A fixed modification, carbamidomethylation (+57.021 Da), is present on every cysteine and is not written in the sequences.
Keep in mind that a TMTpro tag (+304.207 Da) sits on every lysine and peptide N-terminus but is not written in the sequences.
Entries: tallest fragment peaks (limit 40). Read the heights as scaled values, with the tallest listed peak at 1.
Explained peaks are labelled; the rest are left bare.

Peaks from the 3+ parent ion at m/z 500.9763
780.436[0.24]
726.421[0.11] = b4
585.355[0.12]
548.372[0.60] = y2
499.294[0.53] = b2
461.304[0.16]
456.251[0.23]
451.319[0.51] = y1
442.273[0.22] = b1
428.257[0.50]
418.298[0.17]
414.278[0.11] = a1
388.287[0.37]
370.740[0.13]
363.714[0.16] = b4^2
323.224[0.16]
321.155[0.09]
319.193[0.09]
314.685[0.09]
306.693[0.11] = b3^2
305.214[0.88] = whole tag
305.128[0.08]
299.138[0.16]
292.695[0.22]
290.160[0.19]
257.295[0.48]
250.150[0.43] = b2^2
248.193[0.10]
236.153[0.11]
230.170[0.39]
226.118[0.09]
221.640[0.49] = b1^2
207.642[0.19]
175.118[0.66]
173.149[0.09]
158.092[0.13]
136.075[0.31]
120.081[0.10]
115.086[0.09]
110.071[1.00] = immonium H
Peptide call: HGLNINPK
Posterior probability: 0.99
Elemental formula: C55[13C]14H115N15[15N]4O17
Calculated mass: 1499.9069 Da
Precursor mass error: +0.1 ppm
Intensity explained: 47%
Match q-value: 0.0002
Stretches of unproven order: I5-N6

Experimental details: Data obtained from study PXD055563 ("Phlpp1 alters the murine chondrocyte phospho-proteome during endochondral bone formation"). Source species: Mus musculus. Digestion was done with trypsin. Recorded on Orbitrap Fusion Lumos.